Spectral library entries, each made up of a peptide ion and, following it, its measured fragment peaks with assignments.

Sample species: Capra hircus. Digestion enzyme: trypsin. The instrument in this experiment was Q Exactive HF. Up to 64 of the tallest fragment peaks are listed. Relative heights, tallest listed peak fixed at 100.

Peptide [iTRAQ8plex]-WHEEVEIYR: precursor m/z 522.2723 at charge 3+
102.055 10 imm. E
110.071 100 imm. H
112.087 3 imm. R-NH3
130.065 8
136.076 16 imm. Y
141.091 5
141.103 3
145.101 5
147.109 9
153.108 9
158.093 7 y1-NH3
159.092 9 imm. W
163.111 3
165.118 3
175.119 23 y1
201.124 4 EV-CO internal
201.183 5
203.184 4
206.093 5
211.108 3 EV-H2O internal
219.193 4
221.195 3
222.103 17
227.109 5
229.118 16 EV internal
231.098 3 EE-CO internal
234.103 8
239.114 4 HE-CO internal
249.099 3 HE-H2O internal
249.160 3
259.093 6 EE internal
267.109 7 HE internal
278.171 10
279.126 5
292.167 20
296.153 3
300.680 41
304.225 4
305.209 6
314.678 14 b2^2
321.156 16 y2-NH3
322.236 4
338.182 6 y2
340.151 6 EEV-H2O internal
358.162 8 EEV internal
362.231 4
365.202 3
378.141 3
379.199 11 b3^2
379.259 3
434.240 3 y3-NH3
443.721 10 b4^2
451.263 12 y3
463.295 11 a1
487.203 4 EEVE internal
491.289 19 b1
580.309 12 y4
628.348 4 b2
679.378 16 y5
790.412 5 y6-H2O
808.421 18 y6
919.451 5 y7-H2O
937.464 23 y7
1074.522 3 y8
Reliability: 99%

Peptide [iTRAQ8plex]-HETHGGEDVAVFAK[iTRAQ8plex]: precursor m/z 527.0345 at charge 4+
103.055 1
110.071 11 imm. H
129.103 2
136.076 2
139.086 1
141.092 6
143.105 1
145.101 4
147.109 8
149.116 2
153.109 3
157.097 2
159.105 5
163.097 1
163.111 3
191.118 5 FA-CO internal
201.099 4
201.183 9
202.183 1
203.184 15
205.190 5
213.115 1
219.112 2 FA internal
219.149 3
219.192 7
221.194 12
223.201 3
227.430 4
302.164 2
305.208 6
382.209 3
389.848 5 b8^3
391.214 6
396.205 2 b4-H2O^2
405.212 6 b4^2
414.273 2 a1
433.723 6 b5^2
442.267 5 b1
450.313 2
451.313 26 y1
462.233 6 b6^2
496.182 2
512.755 3
522.351 17 y2
553.250 1
571.307 6 b2
575.260 6 b8-H2O^2
583.763 4
584.268 100 b8^2
597.227 2
610.801 2
619.806 12
624.803 1 b9-H2O^2
633.803 15 b9^2
637.871 1
654.351 2 b3-H2O
669.299 8
669.426 5 y3
669.827 4
672.357 4 b3
726.271 3
809.420 3 b4
863.328 4
1167.531 2 b8
Reliability: 99%

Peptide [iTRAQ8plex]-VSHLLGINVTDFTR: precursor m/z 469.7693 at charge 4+
110.072 55 imm. H
153.109 13
155.602 8
169.134 13
171.490 9
171.875 9
171.896 8
175.119 21 y1
188.146 13
191.108 8
227.174 10 LL internal
227.424 44
235.108 12
259.141 15 y2-NH3
276.167 12 y2
300.691 33
305.681 19 b3-H2O^2
314.187 9
314.688 100 b3^2
325.472 8
340.479 8
371.229 75 b4^2
404.275 14 b1
423.234 40 y3
427.775 17 b5^2
456.282 53 b6^2
491.310 29 b2
538.261 33 y4
600.375 11 a3
610.353 15 b3-H2O
628.367 30 b3
639.311 38 y5
741.454 14 b4
793.377 11
Reliability: 99%

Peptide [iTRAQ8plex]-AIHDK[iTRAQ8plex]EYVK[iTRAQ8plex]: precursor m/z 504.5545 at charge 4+
110.071 100 imm. H
129.103 2
136.076 9 imm. Y
139.087 6
141.091 7
141.104 2
143.104 4
145.101 9
147.109 10
149.116 4
153.108 12
157.097 4
159.104 5
163.111 7
165.118 3
166.061 3
181.109 3
201.182 22
203.183 13
205.190 10
219.192 13
221.194 8
223.201 7
227.427 2
231.152 2
235.144 2
253.093 8 HD internal
299.701 2
304.225 3
305.209 11 intact tag
313.698 9 b3^2
334.197 2
335.220 4
343.198 3
348.248 4
362.228 3
371.212 17 b4^2
375.244 4
376.246 62 b1
382.577 8
388.282 4
391.576 2
391.909 12 b5^3
393.723 2
406.256 3
407.720 4
425.593 5
434.924 18 b6^3
451.314 21 y1
461.339 9 a2
479.946 2
489.332 35 b2
550.383 10 y2
562.347 2 K[iTRAQ8plex]E internal
637.892 3 y5^2
649.377 2
677.373 3 DK[iTRAQ8plex]E internal
713.447 4 y3
741.423 2 b4
758.441 2
840.441 2 DK[iTRAQ8plex]EY internal
842.475 2
970.578 2
1085.609 2
Reliability: 99%

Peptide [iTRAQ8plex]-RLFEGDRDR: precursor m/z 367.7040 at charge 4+
102.055 15 imm. E
110.071 21
112.087 22 imm. R-NH3
138.610 6
139.087 7
143.106 4
145.101 4
147.110 6
148.486 5
152.608 9
153.108 100
156.102 51
158.094 6 y1-NH3
158.108 34
159.103 5
163.098 5
171.278 8
175.119 47 y1
201.183 9
203.184 6
205.192 6
215.115 4 y3-NH3^2
219.193 5
221.193 6
223.202 5
223.627 23 y3^2
227.424 8
231.158 38 b1^2
233.165 9
249.123 10
255.113 5
272.630 8 y4-NH3^2
273.703 5
287.703 7 b2^2
290.146 12 y2
304.225 8
309.653 16 y5^2
312.178 7
322.238 8
331.203 6
347.238 17
361.228 8
374.174 9 y6^2
384.222 9
425.755 7 b4^2
429.220 4 y3-NH3
431.899 5 b8^3
437.902 7
442.572 7
444.285 19
447.704 20 y7^2
454.272 8 b5^2
475.366 5
504.248 7 y8^2
509.241 12
511.780 10 b6^2
577.388 14
579.395 19
601.268 13 y5-NH3
687.315 5
704.425 5
730.321 6 y6-NH3
738.305 6
1471.321 5
Reliability: 99%